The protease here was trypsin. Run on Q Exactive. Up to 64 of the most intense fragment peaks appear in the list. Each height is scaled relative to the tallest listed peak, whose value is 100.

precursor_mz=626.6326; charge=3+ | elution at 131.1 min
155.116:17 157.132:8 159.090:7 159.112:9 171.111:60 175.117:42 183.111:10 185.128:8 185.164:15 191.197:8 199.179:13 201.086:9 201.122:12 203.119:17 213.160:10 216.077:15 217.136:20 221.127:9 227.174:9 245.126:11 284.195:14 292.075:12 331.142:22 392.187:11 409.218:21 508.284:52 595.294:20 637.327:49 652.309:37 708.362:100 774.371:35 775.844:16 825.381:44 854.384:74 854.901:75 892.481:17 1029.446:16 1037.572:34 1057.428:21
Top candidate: unidentified